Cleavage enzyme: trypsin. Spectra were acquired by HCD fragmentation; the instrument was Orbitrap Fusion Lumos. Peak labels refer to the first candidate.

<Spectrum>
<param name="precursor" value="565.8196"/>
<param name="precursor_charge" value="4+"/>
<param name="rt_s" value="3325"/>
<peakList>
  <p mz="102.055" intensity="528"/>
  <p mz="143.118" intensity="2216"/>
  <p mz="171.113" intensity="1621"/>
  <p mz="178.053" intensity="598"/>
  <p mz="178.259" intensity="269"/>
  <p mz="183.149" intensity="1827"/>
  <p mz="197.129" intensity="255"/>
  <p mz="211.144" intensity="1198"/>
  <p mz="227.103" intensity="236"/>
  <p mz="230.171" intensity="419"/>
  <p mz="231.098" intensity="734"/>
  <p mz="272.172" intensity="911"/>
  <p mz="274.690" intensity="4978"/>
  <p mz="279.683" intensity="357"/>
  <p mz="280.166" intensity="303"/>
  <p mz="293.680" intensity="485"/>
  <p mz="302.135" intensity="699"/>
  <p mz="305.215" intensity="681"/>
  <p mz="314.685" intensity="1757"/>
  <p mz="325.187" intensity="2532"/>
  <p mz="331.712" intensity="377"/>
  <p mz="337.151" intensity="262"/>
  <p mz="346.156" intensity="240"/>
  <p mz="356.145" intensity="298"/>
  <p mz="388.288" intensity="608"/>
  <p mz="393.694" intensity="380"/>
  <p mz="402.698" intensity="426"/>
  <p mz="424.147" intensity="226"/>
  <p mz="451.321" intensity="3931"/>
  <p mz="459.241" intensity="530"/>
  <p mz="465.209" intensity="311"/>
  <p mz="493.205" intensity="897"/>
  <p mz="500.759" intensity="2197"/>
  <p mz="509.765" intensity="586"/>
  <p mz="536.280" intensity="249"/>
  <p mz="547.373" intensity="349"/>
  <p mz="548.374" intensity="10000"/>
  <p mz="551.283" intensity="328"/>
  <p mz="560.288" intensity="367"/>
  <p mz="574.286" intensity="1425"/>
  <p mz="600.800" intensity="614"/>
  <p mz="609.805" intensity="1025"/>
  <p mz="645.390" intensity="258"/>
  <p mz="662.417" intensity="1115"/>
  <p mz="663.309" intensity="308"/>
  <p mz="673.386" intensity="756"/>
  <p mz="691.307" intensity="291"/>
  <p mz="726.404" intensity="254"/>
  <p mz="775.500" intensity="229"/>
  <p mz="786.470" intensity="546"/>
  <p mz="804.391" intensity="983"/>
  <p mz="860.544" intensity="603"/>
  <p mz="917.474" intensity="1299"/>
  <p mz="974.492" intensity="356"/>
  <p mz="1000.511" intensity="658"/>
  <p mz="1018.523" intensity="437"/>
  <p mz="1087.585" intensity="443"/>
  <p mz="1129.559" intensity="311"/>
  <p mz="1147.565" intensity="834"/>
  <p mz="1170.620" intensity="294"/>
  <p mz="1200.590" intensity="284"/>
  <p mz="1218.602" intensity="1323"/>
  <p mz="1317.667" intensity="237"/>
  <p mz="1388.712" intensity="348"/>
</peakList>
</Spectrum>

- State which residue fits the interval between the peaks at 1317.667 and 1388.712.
  The spacing of 71.045 matches alanine (A), whose residue mass is 71.037.

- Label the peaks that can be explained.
  102.055	immonium E
143.118	a2
171.113	b2
183.149	int(PL-CO)
211.144	int(PL)
227.103	int(PE)
231.098	int(TE)
274.690	y2++
302.135	int(TEA)
305.215	cleaved tag
325.187	int(PLN)
331.712	y3++
356.145	int(PEE)
451.321	y1
465.209	int(EHPT)
493.205	int(PEEH)
548.374	y2
645.390	y3-NH3
662.417	y3
663.309	b6
691.307	int(PEEHPT)
775.500	y4
974.492	b9
1087.585	b10
1170.620	b11-H2O
1317.667	b12
1388.712	b13

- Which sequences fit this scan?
  VAPEEHPTLLTEAPLNPK[TMTpro]
Est. probability: 0.99

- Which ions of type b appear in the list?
  b2, b6, b9, b10, b12 and b13.

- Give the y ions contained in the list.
  y1, y2, y3 and y4.

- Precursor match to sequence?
  Compared with the calculated m/z (565.8182), the error amounts to +2.5 ppm.